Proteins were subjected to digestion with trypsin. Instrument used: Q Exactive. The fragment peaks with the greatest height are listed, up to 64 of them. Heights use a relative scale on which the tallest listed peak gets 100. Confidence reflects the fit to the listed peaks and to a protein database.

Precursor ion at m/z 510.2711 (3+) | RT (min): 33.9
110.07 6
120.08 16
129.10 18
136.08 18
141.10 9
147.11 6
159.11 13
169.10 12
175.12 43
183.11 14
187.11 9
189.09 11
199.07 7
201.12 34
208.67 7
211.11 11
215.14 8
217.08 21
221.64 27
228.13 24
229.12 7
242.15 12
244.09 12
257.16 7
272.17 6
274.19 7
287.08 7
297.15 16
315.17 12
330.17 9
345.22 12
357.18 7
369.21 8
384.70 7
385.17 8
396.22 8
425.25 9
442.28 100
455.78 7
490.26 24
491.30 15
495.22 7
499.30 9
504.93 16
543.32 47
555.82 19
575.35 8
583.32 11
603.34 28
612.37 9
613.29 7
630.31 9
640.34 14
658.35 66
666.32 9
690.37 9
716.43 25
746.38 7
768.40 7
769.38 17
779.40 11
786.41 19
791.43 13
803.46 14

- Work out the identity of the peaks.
  y1 +R 175.12 | y2 +V 274.19 | y3 +A 345.22 | y4 +P 442.28 | y4(2+) 221.64 | y5 +T 543.32 | y5(2+) 272.17 | y6 +D 658.35 | y7 +Q 786.41 | b2 +LN 228.13 | b3 +S 315.17 | b6 +VSE 630.31 | y2-17 257.16 | y4-17 425.25 | y6-18 640.34 | y7-18 768.40 | y7-17 769.38 | y7-18(2+) 384.70 | b2-17 211.11 | b3-18 297.15 | b4-18 396.22 | b6-17 613.29 | int PA-28 141.10 | int SV-28 159.11 | int PA 169.10 | int SV 187.11 | int SE-28 189.09 | int SE-18 199.07 | int SE 217.08 | int LQ 242.15 | int QD 244.09 | int SEL 330.17 | int LQD 357.18 | int TPAV 369.21 | int DTPA 385.17

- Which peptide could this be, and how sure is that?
  LNSVSELQDTPAVR
Confidence: 0.99
Could also be: -

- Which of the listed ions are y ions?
  y1, y2, y3, y4, y5, y6 and y7.

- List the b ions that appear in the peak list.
  b2, b3 and b6.

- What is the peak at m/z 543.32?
  mz=543.32; ion=y5; description=the last 5 residues (TPAVR), charge 1+

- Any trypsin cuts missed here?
  Count: 0.